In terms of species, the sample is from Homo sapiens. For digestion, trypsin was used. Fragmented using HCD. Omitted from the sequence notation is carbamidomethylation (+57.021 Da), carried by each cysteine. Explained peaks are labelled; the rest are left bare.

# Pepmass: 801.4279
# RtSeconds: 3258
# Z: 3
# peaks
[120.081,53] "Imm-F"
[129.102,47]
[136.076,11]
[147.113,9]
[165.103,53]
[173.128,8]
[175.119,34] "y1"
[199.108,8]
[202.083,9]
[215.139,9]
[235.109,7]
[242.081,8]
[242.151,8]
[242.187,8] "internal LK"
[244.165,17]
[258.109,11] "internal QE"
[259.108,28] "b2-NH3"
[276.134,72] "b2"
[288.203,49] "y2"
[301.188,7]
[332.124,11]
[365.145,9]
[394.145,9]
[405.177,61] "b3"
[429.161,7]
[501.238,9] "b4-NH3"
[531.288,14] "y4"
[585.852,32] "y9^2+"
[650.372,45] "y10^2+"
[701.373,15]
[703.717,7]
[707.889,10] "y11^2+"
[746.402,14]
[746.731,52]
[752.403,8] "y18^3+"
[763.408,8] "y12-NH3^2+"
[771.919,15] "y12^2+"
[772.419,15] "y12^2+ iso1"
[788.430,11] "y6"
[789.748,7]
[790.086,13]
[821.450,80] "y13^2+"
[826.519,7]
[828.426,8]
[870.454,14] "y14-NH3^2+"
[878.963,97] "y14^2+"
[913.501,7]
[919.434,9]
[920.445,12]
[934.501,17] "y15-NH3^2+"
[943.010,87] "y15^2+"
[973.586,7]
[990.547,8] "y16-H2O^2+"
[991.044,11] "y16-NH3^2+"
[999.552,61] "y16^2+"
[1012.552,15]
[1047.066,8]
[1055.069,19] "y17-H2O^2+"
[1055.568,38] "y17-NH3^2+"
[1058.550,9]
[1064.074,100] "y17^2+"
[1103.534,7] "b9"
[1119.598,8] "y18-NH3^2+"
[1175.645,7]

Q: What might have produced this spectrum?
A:
#1 FQELKDVQDELRIKENELR - 99%